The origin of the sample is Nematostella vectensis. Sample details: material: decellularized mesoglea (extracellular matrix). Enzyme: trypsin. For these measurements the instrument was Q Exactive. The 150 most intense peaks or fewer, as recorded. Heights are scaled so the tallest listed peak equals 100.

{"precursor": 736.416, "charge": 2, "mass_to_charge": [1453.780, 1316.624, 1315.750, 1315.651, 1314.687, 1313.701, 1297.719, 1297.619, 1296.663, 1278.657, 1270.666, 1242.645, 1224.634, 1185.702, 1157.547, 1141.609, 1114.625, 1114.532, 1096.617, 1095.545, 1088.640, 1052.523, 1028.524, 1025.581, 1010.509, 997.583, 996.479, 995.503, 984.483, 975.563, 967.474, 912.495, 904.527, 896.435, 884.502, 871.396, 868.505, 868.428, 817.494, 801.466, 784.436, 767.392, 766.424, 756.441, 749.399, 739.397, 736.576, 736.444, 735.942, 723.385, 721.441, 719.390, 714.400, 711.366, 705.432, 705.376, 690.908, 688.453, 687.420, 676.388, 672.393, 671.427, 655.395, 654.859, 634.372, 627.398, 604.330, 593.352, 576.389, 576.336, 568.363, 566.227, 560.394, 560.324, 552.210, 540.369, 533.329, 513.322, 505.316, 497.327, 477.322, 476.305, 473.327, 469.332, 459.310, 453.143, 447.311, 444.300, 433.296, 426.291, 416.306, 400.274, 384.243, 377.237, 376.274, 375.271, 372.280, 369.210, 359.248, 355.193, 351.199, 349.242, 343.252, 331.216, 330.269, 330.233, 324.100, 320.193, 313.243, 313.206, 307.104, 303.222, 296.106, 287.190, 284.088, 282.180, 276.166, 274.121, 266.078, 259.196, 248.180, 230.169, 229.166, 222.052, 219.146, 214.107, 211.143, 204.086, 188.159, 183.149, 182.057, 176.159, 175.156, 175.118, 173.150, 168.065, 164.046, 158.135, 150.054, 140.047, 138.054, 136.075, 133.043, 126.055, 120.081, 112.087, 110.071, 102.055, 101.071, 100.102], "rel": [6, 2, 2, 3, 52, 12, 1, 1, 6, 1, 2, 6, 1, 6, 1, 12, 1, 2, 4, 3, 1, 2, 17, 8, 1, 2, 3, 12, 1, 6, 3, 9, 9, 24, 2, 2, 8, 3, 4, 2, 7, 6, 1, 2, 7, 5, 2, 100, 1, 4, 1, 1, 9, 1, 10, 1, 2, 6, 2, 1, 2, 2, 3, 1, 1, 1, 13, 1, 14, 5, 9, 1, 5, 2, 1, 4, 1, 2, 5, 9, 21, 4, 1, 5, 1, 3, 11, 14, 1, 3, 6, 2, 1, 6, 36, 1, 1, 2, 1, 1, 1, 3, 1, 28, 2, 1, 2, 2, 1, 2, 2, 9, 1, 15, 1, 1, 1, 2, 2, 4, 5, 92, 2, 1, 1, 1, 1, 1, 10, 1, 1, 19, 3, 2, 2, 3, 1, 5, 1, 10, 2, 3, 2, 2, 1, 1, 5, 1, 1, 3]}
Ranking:
  [TMT6plex]-TIC[Carbamidomethyl]YEVTK[TMT6plex] - 99%
Modifications: a TMT 6/10/11-plex tag on the N-terminus, carbamidomethylation on C3 and a TMT 6/10/11-plex tag on K8; Formula: C60[13C]8H112N12[15N]2O19S; Intensity explained: 39%; Bond coverage: 7 of 7; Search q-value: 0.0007; Organism: Nematostella vectensis; Order not shown by the fragments: none
Identified fragments: 376.274 y1, 477.322 y2, 576.389 y3, 705.432 y4, 1028.524 y6, 1141.609 y7, 331.216 b1, 444.300 b2, 604.330 b3, 767.392 b4, 896.435 b5, 995.503 b6, 359.248 y1-NH3, 459.310 y2-H2O, 687.420 y4-H2O, 1010.509 y6-H2O, 426.291 b2-H2O, 303.222 a1, 416.306 a2, 576.336 a3, 739.397 a4, 453.143 internal C[Carbamidomethyl]YE, 552.210 internal C[Carbamidomethyl]YEV, 566.227 internal IC[Carbamidomethyl]YE, 102.055 immonium E, 133.043 immonium C(cam), 136.075 immonium Y, 230.169 tag ion